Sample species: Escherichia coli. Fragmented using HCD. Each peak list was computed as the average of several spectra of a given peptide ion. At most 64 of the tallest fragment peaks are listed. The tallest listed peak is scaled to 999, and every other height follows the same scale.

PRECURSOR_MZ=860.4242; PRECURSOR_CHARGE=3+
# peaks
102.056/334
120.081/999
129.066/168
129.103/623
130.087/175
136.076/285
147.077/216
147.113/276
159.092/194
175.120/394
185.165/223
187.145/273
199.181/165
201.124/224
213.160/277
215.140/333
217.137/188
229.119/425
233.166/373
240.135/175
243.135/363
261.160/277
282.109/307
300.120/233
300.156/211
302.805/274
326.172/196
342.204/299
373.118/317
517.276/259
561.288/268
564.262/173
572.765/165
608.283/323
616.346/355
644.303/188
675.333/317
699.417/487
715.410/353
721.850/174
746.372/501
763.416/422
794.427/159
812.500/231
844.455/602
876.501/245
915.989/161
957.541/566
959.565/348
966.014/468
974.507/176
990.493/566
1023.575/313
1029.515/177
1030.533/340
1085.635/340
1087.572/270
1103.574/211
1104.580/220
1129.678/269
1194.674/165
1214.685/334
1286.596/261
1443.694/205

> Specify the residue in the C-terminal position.
Arginine [R].

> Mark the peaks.
175.120 [y1], 517.276 [y4], 616.346 [y5], 715.410 [y6], 844.455 [y7], 957.541 [y8], 1085.635 [y9], 1214.685 [y10], 794.427 [y13^2], 966.014 [y16^2], 1030.533 [y17^2], 342.204 [internal-LEV], 102.056 [imm(E)]

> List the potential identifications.
E[Oxidation]C[Carbamidomethyl]TLETLEEMLEKLEVVVNER
Confidence: 99%

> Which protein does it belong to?
DNA-binding protein H-NS (hns, P0ACF8), residues 20 to 40.

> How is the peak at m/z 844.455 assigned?
The identity of the m/z 844.455 peak is y7: the last 7 residues (EVVVNER), charge 1+.

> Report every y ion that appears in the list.
y1, y4, y5, y6, y7, y8, y9, y10, y13, y16 and y17.